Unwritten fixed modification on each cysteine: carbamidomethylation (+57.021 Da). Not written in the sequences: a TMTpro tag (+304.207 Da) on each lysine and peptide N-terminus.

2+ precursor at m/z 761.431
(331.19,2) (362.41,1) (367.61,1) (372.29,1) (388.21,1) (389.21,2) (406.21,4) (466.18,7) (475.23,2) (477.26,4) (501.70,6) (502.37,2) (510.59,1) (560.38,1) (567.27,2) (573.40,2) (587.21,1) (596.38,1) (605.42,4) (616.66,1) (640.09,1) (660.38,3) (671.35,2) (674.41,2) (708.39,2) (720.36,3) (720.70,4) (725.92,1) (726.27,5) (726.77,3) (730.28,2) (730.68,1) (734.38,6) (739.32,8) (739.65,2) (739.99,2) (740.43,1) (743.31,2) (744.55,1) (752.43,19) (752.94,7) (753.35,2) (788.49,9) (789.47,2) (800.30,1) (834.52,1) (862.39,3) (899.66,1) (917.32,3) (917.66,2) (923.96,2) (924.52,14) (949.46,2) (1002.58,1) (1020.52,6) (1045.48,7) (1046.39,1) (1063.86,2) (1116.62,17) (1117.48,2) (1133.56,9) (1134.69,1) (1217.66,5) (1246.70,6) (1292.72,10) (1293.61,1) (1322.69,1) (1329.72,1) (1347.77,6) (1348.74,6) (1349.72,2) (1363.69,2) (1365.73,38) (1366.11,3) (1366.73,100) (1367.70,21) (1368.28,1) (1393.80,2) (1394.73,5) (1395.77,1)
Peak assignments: 660.38 y6; 788.49 y7 +Q; 1045.48 y9 +QE; 1116.62 y10 +A; 406.21 b1 +T; 477.26 b2 +A; 605.42 b3 +Q; 734.38 b4 +E; 862.39 b5 +Q; 1020.52 b7 +SA; 1133.56 b8 +L; 1246.70 b9 +L; 1347.77 b10 +T; 752.43 parent-H2O(2+); 789.47 y7 isotope; 1046.39 y9 isotope; 1117.48 y10 isotope; 1134.69 b8 isotope; 1348.74 b10 isotope
Best hit: TAQEQSALLTR
Confidence: high
Also possible: nothing close
Modifications: only the fixed ones | Chemical formula: C58[13C]7H113N17[15N]2O22 | Bond coverage: 9 of 10 | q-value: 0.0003 | Protein: O-methyltransferase (KY5_6675, A0A291QJR9) | Taxon: Streptomyces formicae | Precursor neutral mass: 1520.847 Da

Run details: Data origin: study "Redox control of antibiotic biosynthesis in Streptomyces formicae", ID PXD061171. The sample derives from Streptomyces formicae. The sample: material: whole-cell biomass; medium: SFM agar; time: 5 days growth. The peptides result from digestion with trypsin. Instrument: Orbitrap Eclipse (fragmentation by CID). Expect fragment mass errors of up to 0.5 m/z.